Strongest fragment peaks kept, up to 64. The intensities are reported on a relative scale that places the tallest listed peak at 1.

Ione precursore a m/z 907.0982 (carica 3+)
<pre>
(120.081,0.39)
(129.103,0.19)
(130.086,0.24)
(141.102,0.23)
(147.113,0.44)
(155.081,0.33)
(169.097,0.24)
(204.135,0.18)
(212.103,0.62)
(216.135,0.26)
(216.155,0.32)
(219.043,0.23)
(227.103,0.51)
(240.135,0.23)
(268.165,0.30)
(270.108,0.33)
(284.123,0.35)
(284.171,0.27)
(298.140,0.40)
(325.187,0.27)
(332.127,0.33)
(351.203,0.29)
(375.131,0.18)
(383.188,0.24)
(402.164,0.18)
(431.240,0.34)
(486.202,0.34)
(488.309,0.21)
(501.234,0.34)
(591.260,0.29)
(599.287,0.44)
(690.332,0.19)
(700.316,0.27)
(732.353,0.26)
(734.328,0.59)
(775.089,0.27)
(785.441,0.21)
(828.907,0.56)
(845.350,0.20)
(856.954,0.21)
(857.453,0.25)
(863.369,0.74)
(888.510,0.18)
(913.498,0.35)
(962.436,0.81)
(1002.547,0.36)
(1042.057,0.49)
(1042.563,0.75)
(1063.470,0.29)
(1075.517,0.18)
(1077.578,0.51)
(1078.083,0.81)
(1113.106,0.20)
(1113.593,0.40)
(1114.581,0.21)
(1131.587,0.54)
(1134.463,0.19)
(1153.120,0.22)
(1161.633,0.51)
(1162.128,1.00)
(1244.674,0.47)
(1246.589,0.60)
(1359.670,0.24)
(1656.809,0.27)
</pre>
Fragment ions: {"imm(F)": 120.081, "y1-H2O": 129.103, "y1-NH3": 130.086, "y1": 147.113, "internal PGL": 268.165, "internal DPG": 270.108, "y2": 284.171, "internal PEA": 298.140, "b3": 332.127, "y3": 431.240, "b5": 486.202, "b6": 599.287, "y6": 734.328, "y15(2+)": 828.907, "y7-H2O": 845.350, "y7": 863.369, "y8": 962.436, "b10": 1063.470, "y9": 1075.517, "y11": 1246.589, "y12": 1359.670, "y15": 1656.809}
Best hit: ICDPGLTSFEPEALGNLVEGMDFHK 0.99
PTMs: none; Calculated monoisotopic mass: 2718.2669 Da; Mass error: +2.1 ppm; Backbone bonds with an ion: 13 of 24; Protein: Calcium/calmodulin-dependent protein kinase type II subunit gamma (Camk2g, Q923T9); Position in protein: 423-447; Organism: Mus musculus; Measured neutral mass: 2718.273 Da; Order not shown by the fragments: I1-D3, P4-G5, T7-E10, P11-A13, G15-N16, G20-D22

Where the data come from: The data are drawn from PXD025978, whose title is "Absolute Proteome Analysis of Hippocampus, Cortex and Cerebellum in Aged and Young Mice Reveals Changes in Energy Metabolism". This one is from Mus musculus. The sample: strain: C57BL/10J; extract: SDS lysate, MED FASP LysC and trypsin digest. Proteolysis was carried out with trypsin. Fragmentation by HCD; spectra measured on Q Exactive HF.